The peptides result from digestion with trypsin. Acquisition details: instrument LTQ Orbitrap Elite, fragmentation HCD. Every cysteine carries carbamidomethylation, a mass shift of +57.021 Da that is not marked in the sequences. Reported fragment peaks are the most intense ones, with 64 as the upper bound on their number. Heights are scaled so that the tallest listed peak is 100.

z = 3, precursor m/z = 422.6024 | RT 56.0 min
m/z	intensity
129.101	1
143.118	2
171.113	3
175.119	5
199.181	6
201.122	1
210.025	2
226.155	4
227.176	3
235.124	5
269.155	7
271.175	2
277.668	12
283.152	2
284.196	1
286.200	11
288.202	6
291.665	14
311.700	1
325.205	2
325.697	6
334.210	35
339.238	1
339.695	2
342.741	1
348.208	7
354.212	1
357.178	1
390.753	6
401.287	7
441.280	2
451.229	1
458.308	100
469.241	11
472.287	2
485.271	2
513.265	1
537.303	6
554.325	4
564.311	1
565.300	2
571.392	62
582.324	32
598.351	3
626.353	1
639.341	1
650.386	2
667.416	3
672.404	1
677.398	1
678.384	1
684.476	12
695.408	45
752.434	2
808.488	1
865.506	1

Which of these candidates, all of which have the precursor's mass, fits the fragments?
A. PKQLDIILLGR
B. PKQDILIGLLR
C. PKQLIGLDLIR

B: PKQDILIGLLR. Number of matched b and y ions: 13 for A, 18 for B and 6 for C.

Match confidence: 0.99
Labelled peaks:
y1: 175.119
y2: 288.202
y3: 401.287
y4: 458.308
y5: 571.392
y5++: 286.200
y6: 684.476
y6++: 342.741
b2: 226.155
b3: 354.212
b4: 469.241
b4++: 235.124
b5: 582.324
b5++: 291.665
b6: 695.408
b6++: 348.208
b7: 808.488
b8: 865.506
y2-NH3: 271.175
y4-NH3: 441.280
b4-H2O: 451.229
b5-H2O: 564.311
b5-NH3: 565.300
b5-NH3++: 283.152
b6-H2O: 677.398
b6-NH3: 678.384
b6-NH3++: 339.695
a5: 554.325
a6: 667.416
internal IG-CO: 143.118
internal IG: 171.113
internal IL-CO: 199.181
internal IL: 227.176
internal LIG: 284.196
internal QDI: 357.178
internal KQDI: 485.271